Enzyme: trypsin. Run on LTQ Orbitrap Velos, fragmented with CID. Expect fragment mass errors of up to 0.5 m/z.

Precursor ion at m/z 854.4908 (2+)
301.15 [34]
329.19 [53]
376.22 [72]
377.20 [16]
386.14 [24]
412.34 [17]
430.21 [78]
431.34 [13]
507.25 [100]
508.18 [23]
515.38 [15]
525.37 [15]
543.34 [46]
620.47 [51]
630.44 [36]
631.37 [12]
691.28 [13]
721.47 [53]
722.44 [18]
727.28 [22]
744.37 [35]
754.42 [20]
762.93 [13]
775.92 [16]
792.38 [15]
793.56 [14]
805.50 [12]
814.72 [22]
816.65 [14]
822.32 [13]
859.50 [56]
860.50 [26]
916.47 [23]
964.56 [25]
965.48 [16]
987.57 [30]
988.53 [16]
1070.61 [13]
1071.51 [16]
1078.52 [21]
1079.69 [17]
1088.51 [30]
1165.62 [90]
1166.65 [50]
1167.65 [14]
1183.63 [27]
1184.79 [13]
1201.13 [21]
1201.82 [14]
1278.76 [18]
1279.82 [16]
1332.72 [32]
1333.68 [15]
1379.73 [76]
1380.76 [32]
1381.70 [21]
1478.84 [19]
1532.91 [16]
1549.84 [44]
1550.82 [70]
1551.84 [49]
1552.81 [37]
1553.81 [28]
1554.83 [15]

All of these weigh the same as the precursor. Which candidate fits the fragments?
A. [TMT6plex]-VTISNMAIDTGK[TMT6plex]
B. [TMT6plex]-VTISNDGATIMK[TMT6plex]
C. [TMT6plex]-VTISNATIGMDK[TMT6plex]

B, [TMT6plex]-VTISNDGATIMK[TMT6plex].

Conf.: 0.99
Annotated peaks:
376.22: y1
507.25: y2
620.47: y3
721.47: y4
792.38: y5
964.56: y7
1078.52: y8
1165.62: y9
1278.76: y10
1379.73: y11
329.19: b1
430.21: b2
543.34: b3
630.44: b4
744.37: b5
859.50: b6
916.47: b7
987.57: b8
1088.51: b9
1332.72: b11
412.34: b2-H2O
525.37: b3-H2O
1070.61: b9-H2O
1071.51: b9-NH3
1183.63: b10-H2O
301.15: a1
515.38: a3
377.20: y1 13C
431.34: b2 13C
508.18: y2 13C
631.37: b4 13C
722.44: y4 13C
860.50: b6 13C
965.48: y7 13C
988.53: b8 13C
1079.69: y8 13C
1166.65: y9 13C
1184.79: b10-H2O 13C
1279.82: y10 13C
1333.68: b11 13C
1380.76: y11 13C